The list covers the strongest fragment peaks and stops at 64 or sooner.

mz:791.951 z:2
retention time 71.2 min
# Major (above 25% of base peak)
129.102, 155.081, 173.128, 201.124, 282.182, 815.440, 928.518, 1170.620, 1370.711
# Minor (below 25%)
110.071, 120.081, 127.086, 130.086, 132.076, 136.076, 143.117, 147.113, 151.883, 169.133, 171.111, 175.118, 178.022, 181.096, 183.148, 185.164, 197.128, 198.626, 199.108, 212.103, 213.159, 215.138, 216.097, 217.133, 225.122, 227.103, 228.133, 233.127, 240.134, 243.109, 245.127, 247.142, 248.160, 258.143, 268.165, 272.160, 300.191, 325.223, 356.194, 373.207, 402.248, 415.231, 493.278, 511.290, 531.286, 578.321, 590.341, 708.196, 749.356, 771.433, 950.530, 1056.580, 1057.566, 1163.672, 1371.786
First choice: LVSLNQLGNIENLR
Estimated confidence: 0.99
Mods: none
Molecular formula: C68H119N21O22
Calculated mass: 1581.8839 Da
Explained intensity: 38%
Bonds covered: 9 of 13
Organism: Apis mellifera
Observed mass: 1581.887 Da
Peak annotations: 175.118 -> y1, 402.248 -> y3, 531.286 -> y4, 815.440 -> y7, 928.518 -> y8, 1056.580 -> y9, 1170.620 -> y10, 213.159 -> b2, 300.191 -> b3, 282.182 -> b3-H2O, 185.164 -> a2, 356.194 -> internal LNQ

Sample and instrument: The biological source of the sample is Apis mellifera. The protease used was trypsin. The peptides were measured on Q Exactive.